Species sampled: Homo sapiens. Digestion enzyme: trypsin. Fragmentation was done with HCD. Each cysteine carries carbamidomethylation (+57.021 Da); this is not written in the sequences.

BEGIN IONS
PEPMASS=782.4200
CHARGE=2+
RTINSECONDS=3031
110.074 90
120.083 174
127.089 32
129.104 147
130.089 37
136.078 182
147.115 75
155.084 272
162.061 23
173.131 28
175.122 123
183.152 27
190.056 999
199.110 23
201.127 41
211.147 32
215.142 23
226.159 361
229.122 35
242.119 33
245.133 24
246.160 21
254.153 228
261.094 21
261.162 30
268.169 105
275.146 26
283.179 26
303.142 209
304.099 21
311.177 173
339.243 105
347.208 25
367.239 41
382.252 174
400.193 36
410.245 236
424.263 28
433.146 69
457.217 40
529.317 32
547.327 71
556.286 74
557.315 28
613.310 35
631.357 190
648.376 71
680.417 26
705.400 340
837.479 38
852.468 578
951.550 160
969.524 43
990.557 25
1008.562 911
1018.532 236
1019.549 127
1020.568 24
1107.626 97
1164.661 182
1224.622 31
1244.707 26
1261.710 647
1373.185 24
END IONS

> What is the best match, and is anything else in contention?
* (ac)-M(ox)LPGVGVFGTSLTAR (prob. 99%)

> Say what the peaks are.
* 120.083 = imm. F
* 127.089 = int(PG-CO)
* 155.084 = int(PG)
* 162.061 = a1
* 173.131 = int(SL-CO)
* 175.122 = y1
* 183.152 = int(LP-CO)
* 190.056 = b1
* 201.127 = int(SL)
* 211.147 = int(LP)
* 215.142 = int(LT)
* 246.160 = y2
* 254.153 = int(PGV)
* 268.169 = int(LPG)
* 275.146 = a2
* 303.142 = b2
* 311.177 = int(PGVG)
* 347.208 = y3
* 367.239 = int(LPGV)
* 400.193 = b3
* 410.245 = int(PGVGV)
* 457.217 = b4
* 529.317 = y5-H2O
* 547.327 = y5
* 556.286 = b5
* 557.315 = int(PGVGVF)
* 613.310 = b6
* 631.357 = y13²⁺
* 648.376 = y6
* 705.400 = y7
* 852.468 = y8
* 990.557 = y10-H2O
* 1008.562 = y10
* 1107.626 = y11
* 1164.661 = y12
* 1261.710 = y13

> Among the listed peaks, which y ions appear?
y1, y2, y3, y5, y6, y7, y8, y10, y11, y12 and y13.